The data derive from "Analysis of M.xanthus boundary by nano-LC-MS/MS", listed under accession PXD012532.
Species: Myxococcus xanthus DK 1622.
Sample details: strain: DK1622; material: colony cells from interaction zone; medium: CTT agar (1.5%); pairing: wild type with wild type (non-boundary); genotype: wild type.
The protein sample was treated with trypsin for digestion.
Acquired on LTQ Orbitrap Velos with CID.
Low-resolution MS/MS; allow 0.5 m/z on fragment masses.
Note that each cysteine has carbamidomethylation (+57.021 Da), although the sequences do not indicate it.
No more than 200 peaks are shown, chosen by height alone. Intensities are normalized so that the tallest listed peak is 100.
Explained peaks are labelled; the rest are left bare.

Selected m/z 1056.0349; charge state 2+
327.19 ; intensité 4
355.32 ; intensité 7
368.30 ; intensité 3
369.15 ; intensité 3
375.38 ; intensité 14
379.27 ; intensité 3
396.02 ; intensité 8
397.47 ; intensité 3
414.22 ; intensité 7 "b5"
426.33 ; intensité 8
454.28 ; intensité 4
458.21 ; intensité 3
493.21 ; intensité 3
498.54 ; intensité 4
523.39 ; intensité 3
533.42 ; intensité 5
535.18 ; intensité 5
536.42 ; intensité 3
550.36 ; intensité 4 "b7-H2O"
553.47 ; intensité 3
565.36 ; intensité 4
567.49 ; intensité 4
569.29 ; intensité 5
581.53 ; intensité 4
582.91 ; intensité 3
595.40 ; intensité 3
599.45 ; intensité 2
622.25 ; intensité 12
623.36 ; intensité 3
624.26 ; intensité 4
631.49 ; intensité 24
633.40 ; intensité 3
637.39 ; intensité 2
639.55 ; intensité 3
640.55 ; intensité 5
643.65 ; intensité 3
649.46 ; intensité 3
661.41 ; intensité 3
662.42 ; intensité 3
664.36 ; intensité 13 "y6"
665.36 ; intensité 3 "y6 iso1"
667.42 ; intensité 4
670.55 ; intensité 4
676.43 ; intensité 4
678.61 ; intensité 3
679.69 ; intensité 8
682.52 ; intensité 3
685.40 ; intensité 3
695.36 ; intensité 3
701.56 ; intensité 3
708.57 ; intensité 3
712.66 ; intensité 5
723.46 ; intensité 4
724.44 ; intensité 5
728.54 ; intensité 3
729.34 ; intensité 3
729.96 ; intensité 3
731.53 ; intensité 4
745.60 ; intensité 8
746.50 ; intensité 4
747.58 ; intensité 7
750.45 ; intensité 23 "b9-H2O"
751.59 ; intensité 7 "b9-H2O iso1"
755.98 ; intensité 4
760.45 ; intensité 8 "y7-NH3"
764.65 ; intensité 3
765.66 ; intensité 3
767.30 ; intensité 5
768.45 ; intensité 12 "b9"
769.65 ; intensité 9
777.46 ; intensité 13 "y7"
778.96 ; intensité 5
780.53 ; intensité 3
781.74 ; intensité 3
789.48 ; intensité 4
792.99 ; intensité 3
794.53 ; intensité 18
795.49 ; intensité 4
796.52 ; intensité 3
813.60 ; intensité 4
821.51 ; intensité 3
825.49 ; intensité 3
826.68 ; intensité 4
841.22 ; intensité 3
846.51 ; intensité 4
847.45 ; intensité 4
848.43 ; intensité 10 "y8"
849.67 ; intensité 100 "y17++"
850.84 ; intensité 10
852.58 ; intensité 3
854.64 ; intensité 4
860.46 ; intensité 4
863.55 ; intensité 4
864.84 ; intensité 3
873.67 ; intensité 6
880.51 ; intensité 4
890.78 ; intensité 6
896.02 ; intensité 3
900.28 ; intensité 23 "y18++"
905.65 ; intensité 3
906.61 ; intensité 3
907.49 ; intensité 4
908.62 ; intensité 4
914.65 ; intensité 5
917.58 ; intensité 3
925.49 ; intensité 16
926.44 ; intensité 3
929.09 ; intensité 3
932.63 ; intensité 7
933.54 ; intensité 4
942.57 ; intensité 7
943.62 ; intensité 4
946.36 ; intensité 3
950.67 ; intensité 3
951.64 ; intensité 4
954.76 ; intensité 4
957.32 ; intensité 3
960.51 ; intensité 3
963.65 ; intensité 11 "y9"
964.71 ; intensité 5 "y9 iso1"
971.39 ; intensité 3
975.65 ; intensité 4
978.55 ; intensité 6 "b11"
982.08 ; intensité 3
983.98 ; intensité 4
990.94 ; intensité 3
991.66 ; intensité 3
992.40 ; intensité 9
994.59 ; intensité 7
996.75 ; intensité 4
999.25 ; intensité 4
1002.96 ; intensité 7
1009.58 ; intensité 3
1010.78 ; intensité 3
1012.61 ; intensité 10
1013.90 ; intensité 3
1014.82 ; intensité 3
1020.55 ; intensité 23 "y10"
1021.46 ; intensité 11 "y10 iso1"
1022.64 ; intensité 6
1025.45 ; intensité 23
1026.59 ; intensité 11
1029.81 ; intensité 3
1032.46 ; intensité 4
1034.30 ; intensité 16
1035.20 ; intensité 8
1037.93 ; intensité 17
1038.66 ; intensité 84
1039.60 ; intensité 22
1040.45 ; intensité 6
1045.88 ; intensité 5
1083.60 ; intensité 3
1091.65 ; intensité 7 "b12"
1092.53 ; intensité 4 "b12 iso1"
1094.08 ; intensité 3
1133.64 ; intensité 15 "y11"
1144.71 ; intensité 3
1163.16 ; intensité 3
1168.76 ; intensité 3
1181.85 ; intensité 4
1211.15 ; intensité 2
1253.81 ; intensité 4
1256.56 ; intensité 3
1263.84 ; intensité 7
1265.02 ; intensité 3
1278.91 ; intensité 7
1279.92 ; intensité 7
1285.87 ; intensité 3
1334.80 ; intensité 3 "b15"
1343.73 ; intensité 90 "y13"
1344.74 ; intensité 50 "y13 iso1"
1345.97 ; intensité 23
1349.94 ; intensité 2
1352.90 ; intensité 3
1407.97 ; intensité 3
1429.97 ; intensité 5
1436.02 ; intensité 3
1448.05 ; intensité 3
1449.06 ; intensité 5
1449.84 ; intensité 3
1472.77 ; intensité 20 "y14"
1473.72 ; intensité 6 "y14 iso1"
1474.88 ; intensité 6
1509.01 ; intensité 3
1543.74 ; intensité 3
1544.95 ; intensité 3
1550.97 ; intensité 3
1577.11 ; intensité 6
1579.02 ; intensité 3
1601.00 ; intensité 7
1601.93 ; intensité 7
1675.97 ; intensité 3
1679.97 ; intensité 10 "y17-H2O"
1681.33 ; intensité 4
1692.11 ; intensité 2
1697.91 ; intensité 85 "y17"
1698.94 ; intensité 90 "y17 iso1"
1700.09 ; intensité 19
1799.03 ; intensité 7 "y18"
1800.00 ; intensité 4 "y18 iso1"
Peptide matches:
1. LGAATPGAEPLLGDALEDESGK (very high, 99%)
Molecular formula: C90H147N23O35; Calculated monoisotopic mass: 2110.0430 Da; Matched intensity: 42%; Protein match: WD domain G-beta repeat/PBS lyase HEAT-like repeat protein (MXAN_0142, Q1DFZ8); Stretches of unproven order: L1-A4, P6-A8, P10-L11, E17-K22